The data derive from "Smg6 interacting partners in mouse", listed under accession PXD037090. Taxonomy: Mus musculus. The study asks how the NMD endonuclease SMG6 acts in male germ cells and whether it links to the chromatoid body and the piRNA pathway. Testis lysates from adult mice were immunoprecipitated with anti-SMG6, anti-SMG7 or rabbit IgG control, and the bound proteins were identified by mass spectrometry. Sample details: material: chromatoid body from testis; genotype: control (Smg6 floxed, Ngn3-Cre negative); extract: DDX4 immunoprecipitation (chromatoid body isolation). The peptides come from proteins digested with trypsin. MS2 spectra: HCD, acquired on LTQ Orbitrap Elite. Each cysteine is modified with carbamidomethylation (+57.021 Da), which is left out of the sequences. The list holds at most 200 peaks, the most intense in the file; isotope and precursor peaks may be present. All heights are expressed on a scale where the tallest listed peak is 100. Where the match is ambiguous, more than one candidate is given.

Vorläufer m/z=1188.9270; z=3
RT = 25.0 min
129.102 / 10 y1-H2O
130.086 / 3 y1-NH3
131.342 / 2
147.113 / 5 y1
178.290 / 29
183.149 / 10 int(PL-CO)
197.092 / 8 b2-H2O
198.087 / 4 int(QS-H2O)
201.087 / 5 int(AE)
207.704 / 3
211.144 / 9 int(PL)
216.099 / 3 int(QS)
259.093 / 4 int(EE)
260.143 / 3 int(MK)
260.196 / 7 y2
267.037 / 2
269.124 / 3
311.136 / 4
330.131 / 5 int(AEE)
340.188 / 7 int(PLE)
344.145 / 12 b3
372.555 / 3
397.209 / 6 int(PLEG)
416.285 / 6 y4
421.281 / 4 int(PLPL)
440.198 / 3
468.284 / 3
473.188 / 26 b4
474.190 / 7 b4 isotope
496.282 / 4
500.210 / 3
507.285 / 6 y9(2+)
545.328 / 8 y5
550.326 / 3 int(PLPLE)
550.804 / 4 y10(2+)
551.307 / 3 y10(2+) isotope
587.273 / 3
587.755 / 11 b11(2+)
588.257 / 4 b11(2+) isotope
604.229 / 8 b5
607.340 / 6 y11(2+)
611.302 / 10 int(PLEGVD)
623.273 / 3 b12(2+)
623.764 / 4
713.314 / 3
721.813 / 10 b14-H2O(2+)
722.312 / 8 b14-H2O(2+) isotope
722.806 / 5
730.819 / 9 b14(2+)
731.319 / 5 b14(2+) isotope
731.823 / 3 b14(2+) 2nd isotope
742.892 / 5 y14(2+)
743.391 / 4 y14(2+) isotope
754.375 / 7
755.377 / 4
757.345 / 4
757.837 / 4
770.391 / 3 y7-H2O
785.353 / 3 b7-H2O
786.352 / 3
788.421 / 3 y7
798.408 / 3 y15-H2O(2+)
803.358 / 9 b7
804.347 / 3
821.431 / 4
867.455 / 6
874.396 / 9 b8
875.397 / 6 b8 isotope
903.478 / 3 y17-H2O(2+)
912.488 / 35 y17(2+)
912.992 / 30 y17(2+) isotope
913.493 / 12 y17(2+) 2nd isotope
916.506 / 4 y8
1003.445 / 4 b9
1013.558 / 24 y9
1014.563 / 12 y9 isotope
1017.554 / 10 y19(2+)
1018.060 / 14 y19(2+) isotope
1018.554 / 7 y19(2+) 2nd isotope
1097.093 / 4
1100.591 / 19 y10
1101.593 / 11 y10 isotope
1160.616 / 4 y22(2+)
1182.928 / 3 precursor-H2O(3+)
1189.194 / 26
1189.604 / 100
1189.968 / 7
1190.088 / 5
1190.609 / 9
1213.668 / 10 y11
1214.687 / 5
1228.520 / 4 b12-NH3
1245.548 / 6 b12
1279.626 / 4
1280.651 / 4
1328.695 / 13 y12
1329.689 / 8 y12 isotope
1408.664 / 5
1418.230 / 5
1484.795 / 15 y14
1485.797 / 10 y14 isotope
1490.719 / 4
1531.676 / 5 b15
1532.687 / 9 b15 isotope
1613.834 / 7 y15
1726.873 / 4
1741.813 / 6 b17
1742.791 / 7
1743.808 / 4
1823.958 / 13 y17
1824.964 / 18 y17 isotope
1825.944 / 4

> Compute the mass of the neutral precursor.
3563.759 Da, found by subtracting 1.00728 from the m/z and multiplying the difference by 3.

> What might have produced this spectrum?
(+42.01)-TAEEMKAAENGAQSAPLPLEGVDISPKQDEGVLK
Chance of being right: 0.99

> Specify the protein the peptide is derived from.
Peptidyl-prolyl cis-trans isomerase FKBP4 (Fkbp4, P30416), residues 2 to 35.

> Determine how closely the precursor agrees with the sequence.
The theoretical m/z is 1188.9294, which gives an error of -2.1 ppm.